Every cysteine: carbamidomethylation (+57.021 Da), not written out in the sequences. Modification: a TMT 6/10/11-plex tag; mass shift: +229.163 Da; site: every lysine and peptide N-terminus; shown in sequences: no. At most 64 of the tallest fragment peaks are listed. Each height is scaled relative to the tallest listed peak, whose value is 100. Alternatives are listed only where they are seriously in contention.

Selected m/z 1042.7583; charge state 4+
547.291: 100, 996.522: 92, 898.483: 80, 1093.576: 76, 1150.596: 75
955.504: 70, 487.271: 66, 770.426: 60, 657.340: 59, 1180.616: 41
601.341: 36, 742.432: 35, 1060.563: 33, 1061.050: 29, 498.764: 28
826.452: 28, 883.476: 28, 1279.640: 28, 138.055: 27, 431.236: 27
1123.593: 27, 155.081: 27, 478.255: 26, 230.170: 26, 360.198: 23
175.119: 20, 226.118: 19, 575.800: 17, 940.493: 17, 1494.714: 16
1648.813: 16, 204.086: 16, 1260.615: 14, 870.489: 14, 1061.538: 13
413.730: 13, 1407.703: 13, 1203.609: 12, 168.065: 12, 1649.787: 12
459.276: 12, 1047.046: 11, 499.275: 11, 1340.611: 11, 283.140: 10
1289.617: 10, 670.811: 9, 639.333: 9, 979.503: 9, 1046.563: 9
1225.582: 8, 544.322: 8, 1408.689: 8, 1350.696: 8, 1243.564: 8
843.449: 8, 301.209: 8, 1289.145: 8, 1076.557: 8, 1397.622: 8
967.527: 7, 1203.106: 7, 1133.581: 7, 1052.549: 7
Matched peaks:
175.119,y1
360.198,y3
431.236,y4
544.322,y5
601.341,y6
826.452,y8
413.730,y8^2
883.476,y9
996.522,y10
498.764,y10^2
1093.576,y11
547.291,y11^2
1150.596,y12
575.800,y12^2
1279.640,y13
1407.703,y15
1648.813,y18
301.209,b1
487.271,b3
657.340,b5
770.426,b6
898.483,b7
955.504,b8
1052.549,b9
1123.593,b10
1180.616,b11
967.527,b16^2
1060.563,b18^2
1203.106,b21^2
1260.615,b22^2
979.503,y10-NH3
1076.557,y11-NH3
639.333,b5-H2O
459.276,a3
742.432,a6
870.489,a7
155.081,int GP
226.118,int PQ
283.140,int QGP
230.170,cleaved tag
1203.609,b21^2 M+1
Candidates, best first:
- AGEP[+15.9949]GLQGPAGPP[+15.9949]GEKGEP[+15.9949]GDDGPSGAEGPP[+15.9949]GPQGLAGQR 0.70
- none of these 0.30
Precursor neutral mass: 4167.004 Da

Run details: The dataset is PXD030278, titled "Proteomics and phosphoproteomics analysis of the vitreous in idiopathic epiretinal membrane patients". The sample originates from Homo sapiens. Experimental condition: material: vitreous humor. Protein cleavage by trypsin. Fragmentation by HCD; spectra measured on Orbitrap Exploris 480.